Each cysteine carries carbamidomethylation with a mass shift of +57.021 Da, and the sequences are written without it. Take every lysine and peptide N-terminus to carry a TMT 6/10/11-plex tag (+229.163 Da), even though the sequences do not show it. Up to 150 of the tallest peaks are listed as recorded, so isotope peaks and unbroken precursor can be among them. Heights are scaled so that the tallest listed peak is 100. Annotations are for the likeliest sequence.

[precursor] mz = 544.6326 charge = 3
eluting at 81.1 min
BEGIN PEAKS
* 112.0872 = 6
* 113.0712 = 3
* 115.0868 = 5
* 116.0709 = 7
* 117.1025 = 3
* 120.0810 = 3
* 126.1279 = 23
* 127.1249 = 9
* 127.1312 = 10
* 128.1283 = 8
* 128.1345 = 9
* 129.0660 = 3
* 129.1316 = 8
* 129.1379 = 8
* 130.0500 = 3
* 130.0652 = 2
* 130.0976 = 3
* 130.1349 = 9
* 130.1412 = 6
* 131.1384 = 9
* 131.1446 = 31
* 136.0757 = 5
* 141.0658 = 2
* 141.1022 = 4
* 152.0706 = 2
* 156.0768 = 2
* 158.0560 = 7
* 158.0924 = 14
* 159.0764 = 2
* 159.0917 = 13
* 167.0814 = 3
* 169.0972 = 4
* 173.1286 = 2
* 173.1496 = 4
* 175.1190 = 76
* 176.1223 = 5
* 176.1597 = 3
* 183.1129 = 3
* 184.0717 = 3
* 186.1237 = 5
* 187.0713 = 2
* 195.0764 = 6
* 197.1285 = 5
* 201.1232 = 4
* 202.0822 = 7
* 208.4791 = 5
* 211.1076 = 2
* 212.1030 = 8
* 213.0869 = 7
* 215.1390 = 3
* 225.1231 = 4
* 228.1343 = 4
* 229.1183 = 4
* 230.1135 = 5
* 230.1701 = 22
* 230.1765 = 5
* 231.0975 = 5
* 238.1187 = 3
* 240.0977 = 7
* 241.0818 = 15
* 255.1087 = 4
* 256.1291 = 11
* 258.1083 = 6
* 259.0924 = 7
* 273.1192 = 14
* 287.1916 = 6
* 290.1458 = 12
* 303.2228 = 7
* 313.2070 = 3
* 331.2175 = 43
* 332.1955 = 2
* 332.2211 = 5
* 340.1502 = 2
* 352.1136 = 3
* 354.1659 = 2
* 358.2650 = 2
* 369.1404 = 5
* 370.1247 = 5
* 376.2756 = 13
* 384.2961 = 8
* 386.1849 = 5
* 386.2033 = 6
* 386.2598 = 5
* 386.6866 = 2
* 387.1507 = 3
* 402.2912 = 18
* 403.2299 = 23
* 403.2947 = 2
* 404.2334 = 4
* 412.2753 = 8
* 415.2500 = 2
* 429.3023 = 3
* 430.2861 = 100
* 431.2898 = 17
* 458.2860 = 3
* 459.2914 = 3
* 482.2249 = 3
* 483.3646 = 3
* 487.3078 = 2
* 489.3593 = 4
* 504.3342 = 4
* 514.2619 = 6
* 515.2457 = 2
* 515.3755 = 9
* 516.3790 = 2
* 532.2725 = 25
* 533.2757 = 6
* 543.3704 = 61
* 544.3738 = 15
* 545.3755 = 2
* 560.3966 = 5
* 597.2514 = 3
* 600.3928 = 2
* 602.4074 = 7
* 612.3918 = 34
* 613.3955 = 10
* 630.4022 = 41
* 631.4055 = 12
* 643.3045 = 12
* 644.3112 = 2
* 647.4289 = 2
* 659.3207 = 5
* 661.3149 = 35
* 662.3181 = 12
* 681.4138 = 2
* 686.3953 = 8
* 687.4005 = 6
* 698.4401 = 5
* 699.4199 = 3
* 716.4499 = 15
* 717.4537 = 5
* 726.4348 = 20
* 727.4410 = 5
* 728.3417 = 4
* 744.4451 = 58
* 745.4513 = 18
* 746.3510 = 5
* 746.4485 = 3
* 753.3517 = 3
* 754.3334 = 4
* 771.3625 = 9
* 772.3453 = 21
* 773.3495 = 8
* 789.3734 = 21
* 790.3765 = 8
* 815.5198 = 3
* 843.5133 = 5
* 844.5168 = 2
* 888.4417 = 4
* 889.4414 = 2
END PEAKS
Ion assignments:
* 112.0872 = immonium R-NH3
* 126.1279 = tag reporter
* 127.1249 = tag reporter
* 127.1312 = tag reporter
* 128.1283 = tag reporter
* 128.1345 = tag reporter
* 129.1316 = tag reporter
* 129.1379 = tag reporter
* 130.1349 = tag reporter
* 130.1412 = tag reporter
* 131.1384 = tag reporter
* 131.1446 = tag reporter
* 158.0924 = y1-NH3
* 173.1286 = internal LS-CO
* 175.1190 = y1
* 176.1223 = y1 isotope
* 183.1129 = internal LS-H2O
* 184.0717 = internal SN-H2O
* 201.1232 = internal LS
* 202.0822 = internal SN
* 228.1343 = internal VQ
* 229.1183 = internal LD
* 230.1135 = internal QE-CO
* 230.1701 = whole tag
* 231.0975 = internal EE-CO
* 240.0977 = internal QE-H2O
* 241.0818 = internal EE-H2O
* 258.1083 = internal QE
* 259.0924 = internal EE
* 273.1192 = y2-NH3
* 290.1458 = y2
* 303.2228 = a1
* 331.2175 = b1
* 332.2211 = b1 isotope
* 369.1404 = internal QEE-H2O
* 386.1849 = y6-H2O++
* 386.2033 = y3-NH3
* 386.6866 = y6-H2O++ isotope
* 387.1507 = internal QEE
* 402.2912 = a2
* 403.2299 = y3
* 403.2947 = a2 isotope
* 404.2334 = y3 isotope
* 412.2753 = b2-H2O
* 430.2861 = b2
* 431.2898 = b2 isotope
* 514.2619 = y4-H2O
* 515.2457 = y4-NH3
* 515.3755 = a3
* 516.3790 = a3 isotope
* 532.2725 = y4
* 533.2757 = y4 isotope
* 602.4074 = a4
* 612.3918 = b4-H2O
* 613.3955 = b4-H2O isotope
* 630.4022 = b4
* 631.4055 = b4 isotope
* 643.3045 = y5-H2O
* 644.3112 = y5-H2O isotope
* 661.3149 = y5
* 662.3181 = y5 isotope
* 716.4499 = a5
* 717.4537 = a5 isotope
* 726.4348 = b5-H2O
* 727.4410 = b5-H2O isotope
* 744.4451 = b5
* 745.4513 = b5 isotope
* 746.4485 = b5 2nd isotope
* 771.3625 = y6-H2O
* 772.3453 = y6-NH3
* 773.3495 = y6-NH3 isotope
* 789.3734 = y6
* 790.3765 = y6 isotope
* 815.5198 = a6
* 843.5133 = b6
* 844.5168 = b6 isotope
* 888.4417 = y7
* 889.4414 = y7 isotope
Putative peptide: TVLSNVQEELDR
Assignment confidence: firm, 99%
Mods: only the fixed ones; Molecular formula: C66[13C]4H119N18[15N]O25; Theoretical neutral mass: 1630.8729 Da; Precursor mass error: +1.9 ppm; Share of listed intensity explained: 74%; Backbone bonds with an ion: 10 of 11; Measured neutral mass: 1630.876 Da

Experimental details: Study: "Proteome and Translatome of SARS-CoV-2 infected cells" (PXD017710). Species of origin: Homo sapiens. The digesting enzyme was trypsin. These are HCD spectra acquired on Q Exactive HF.